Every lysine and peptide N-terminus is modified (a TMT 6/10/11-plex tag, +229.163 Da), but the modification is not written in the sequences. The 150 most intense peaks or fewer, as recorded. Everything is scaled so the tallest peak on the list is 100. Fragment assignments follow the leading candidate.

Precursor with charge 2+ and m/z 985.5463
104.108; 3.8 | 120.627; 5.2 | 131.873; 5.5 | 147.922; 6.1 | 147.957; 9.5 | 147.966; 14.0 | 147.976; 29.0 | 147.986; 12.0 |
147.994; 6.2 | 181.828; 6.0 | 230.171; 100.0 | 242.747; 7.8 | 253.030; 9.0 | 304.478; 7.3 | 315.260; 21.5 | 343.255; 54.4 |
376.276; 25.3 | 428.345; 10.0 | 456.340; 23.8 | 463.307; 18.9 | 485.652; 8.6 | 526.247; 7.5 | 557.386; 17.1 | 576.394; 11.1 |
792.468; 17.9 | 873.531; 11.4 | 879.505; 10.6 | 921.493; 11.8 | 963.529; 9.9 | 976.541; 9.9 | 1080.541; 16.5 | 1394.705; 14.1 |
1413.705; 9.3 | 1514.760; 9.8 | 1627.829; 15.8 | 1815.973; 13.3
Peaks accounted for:
| m/z | ion |
|---|---|
| 376.276 | y1 +K |
| 463.307 | y2 +S |
| 576.394 | y3 +L |
| 792.468 | y5 +SE |
| 879.505 | y6 +S |
| 1413.705 | y10 |
| 1514.760 | y11 +T |
| 1627.829 | y12 +L |
| 343.255 | b1 +I |
| 456.340 | b2 +L |
| 557.386 | b3 +T |
| 873.531 | b6 +TNT |
| 1394.705 | b10 |
| 1080.541 | y7-NH3 |
| 315.260 | a1 |
| 428.345 | a2 |
| 976.541 | precursor-H2O^2+ |
| 230.171 | whole tag |
Best match: ILTTNTW[Dioxidation]SSELSK
Certainty: highly likely
Also possible: none in contention
Elemental formula: C81[13C]8H146N18[15N]2O29; Precursor error: +0.3 ppm; Intensity explained: 70%; Backbone bonds with an ion: 9 of 12; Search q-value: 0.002; From protein: UDP-glucose 6-dehydrogenase (UGDH, A0A8P0NW90); Species: Canis lupus

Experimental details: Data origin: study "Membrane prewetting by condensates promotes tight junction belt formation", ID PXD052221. The specimen is from Canis lupus familiaris. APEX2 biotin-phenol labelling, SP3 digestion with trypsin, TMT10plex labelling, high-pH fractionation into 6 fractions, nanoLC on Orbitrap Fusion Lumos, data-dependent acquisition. Sample conditions: strain: MDCK-II. Peptides were produced with trypsin as the protease. Mass spectrometer used: Orbitrap Fusion Lumos.